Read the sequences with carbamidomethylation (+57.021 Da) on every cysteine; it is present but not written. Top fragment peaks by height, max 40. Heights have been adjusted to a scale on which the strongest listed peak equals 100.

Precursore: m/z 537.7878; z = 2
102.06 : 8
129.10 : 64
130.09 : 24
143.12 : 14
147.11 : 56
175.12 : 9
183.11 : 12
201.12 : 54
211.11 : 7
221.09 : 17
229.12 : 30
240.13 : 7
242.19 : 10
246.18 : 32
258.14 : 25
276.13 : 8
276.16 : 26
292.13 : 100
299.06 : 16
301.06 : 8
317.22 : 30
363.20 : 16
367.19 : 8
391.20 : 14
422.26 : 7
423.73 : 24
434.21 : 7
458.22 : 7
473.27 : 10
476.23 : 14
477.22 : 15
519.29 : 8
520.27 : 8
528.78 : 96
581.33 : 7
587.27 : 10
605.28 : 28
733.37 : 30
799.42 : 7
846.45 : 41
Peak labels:
147.11 y1
276.16 y2
476.23 y4
605.28 y5
733.37 y6
367.19 y6^2
846.45 y7
423.73 y7^2
473.27 y8^2
229.12 b2
799.42 b7
129.10 y1-H2O
130.09 y1-NH3
258.14 y2-H2O
458.22 y4-H2O
587.27 y5-H2O
211.11 b2-H2O
581.33 b5-H2O
102.06 a1
201.12 a2
528.78 p-H2O^2
242.19 internal LK
Likeliest peptide: EVLKEAEEK (very strong, 99%)
Elemental formula: C46H79N11O18
Theoretical neutral mass: 1073.5605 Da
Mass error: +0.6 ppm
Share of listed intensity explained: 64%
Bonds covered: 7 of 8
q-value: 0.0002
Measured neutral mass: 1073.561 Da

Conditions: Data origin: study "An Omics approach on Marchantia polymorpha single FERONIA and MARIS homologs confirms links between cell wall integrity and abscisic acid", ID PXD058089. The sample comes from Marchantia polymorpha. The sample: run type: fraction series; material: thallus with rhizoids; pooled conditions: Tak-1, Tak-2, Mpfer-1, Mpmri-1; extract: strong cation exchange fractionation; fraction: SCX fraction 6. Proteolytic enzyme: trypsin. Acquisition: HCD on Q Exactive Plus.